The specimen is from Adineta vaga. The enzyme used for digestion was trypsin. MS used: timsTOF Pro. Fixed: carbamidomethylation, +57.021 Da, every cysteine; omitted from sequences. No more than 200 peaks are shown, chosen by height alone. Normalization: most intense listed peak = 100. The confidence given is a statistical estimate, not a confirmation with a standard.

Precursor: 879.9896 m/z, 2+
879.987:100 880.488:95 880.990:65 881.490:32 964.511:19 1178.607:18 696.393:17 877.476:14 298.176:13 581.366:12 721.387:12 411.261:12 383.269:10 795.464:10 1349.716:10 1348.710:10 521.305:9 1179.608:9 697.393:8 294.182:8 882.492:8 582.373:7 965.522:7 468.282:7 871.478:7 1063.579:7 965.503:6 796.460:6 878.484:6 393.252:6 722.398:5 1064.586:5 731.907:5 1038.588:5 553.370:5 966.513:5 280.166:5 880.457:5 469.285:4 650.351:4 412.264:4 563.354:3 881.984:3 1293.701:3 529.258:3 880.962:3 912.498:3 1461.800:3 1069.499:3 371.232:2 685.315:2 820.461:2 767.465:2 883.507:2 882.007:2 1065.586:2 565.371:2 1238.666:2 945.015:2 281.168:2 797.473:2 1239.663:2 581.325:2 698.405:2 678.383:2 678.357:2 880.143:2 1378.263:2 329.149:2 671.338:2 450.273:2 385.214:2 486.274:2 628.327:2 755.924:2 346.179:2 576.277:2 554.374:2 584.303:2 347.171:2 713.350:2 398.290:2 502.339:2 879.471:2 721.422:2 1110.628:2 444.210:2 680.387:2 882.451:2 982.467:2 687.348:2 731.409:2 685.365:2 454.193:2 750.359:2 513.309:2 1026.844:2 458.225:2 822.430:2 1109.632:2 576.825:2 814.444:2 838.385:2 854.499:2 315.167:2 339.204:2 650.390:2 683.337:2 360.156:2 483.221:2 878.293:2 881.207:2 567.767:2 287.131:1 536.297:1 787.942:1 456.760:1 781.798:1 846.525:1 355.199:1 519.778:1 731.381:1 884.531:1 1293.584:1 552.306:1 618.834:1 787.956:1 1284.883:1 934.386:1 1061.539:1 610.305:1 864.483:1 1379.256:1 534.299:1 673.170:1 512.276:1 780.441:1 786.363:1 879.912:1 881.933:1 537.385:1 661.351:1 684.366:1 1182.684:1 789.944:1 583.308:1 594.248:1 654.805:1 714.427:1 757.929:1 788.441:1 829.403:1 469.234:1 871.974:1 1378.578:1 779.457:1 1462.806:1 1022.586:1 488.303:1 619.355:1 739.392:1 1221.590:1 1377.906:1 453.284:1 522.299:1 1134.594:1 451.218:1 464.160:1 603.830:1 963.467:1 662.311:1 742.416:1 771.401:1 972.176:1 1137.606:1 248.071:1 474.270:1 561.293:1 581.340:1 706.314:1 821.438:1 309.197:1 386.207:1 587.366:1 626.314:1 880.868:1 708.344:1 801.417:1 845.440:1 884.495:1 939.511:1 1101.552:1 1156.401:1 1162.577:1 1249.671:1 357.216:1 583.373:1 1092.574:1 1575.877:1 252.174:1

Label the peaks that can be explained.
y2 at 294.182; y3 at 393.252; y4 at 521.305; y5 at 650.351; y6 at 721.387; y7 at 820.461; y8 at 877.476; y9 at 964.511; y10 at 1063.579; y11 at 1178.607; y13 at 1348.710; y14 at 1461.800; y14^2+ at 731.409; y15^2+ at 787.942; b3 at 298.176; b4 at 411.261; b5 at 468.282; b6 at 581.366; b7 at 696.393; b8 at 795.464; b10 at 939.511; b11 at 1038.588; b12 at 1109.632; b13 at 1238.666; b3-18 at 280.166; b5-18 at 450.273; b6-18 at 563.354; b7-18 at 678.383; b9-18 at 864.483; a4 at 383.269; a6 at 553.370; a8 at 767.465; parent-17^2+ at 871.478; parent^2+ at 879.987; int SGVA at 315.167; int SLLG at 371.232; b4 iso1 at 412.264; b5 iso1 at 469.285; a6 iso1 at 554.374; b6 iso1 at 582.373; b6 iso2 at 583.373; b7 iso1 at 697.393; y15^2+ iso1 at 788.441; parent-17^2+ iso1 at 871.974; y8 iso1 at 878.484; parent^2+ iso1 at 880.488; parent^2+ iso2 at 880.990; parent^2+ iso3 at 881.490; y9 iso1 at 965.522; y10 iso1 at 1064.586; y10 iso2 at 1065.586; b12 iso1 at 1110.628; y11 iso1 at 1179.608; b13 iso1 at 1239.663; y13 iso1 at 1349.716; y14 iso1 at 1462.806

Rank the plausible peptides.
PSLLGLDVSGVAEQVFK (prob. 0.99)

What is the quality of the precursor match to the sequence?
The calculated value is m/z 879.9855, and the resulting error is +4.7 ppm.

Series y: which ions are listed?
y2, y3, y4, y5, y6, y7, y8, y9, y10, y11, y13, y14 and y15.